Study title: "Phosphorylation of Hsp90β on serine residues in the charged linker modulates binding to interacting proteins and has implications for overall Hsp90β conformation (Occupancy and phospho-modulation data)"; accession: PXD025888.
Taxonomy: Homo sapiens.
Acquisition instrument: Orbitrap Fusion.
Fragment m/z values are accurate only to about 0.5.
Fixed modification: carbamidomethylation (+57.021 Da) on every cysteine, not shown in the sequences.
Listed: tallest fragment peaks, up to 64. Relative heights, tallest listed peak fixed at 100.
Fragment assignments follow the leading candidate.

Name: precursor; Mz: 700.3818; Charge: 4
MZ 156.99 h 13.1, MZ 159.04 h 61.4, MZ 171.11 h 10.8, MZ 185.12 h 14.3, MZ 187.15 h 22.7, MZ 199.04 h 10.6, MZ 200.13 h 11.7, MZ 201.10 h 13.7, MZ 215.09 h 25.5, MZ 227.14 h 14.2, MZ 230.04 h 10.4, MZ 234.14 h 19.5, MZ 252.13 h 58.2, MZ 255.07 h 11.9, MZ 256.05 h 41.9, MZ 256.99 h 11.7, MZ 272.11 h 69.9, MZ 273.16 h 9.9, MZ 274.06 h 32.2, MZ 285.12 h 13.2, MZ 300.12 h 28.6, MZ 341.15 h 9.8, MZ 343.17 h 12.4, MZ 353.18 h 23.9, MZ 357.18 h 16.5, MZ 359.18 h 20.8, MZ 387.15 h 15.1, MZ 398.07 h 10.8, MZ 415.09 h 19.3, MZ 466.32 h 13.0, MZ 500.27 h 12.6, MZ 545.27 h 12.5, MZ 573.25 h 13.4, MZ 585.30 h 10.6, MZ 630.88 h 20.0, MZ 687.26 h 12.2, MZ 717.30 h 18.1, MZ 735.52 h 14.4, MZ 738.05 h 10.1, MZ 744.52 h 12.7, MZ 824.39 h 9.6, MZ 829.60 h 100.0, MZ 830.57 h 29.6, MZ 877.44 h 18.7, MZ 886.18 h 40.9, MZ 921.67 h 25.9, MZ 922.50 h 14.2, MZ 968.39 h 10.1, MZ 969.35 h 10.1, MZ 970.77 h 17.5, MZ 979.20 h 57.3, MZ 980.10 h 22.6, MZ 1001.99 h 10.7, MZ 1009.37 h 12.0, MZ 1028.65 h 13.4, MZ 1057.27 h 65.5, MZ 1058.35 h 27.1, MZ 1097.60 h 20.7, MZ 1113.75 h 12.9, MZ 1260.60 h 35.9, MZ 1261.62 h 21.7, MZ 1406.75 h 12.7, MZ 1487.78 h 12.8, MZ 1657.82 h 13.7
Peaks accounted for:
252.13,y2
353.18,y3
466.32,y4
717.30,y6
1097.60,y9
1260.60,y10
630.88,y10++
687.26,y11++
1487.78,y12
744.52,y12++
1657.82,y14
829.60,y14++
886.18,y15++
921.67,y16++
979.20,y17++
1028.65,y18++
1057.27,y19++
1113.75,y20++
274.06,b3
387.15,b4
573.25,b5
234.14,y2-H2O
735.52,y12-H2O++
256.05,b3-H2O
824.39,b8-H2O
545.27,a5
359.18,a4 or y6++
1261.62,y10 M+1
Top hit: GTDLWLGVDALGLNIYEK(+8)DDK(+8)LTPK(+8) (prob. 99%)
Explained intensity: 54%
Source protein: Ezrin (EZR, P15311)
Taxon: Homo sapiens
Neutral mass: 2797.498 Da
Order not shown by the fragments: G1-D3, G12-L13, E17-D19, D20-K21, P24-K25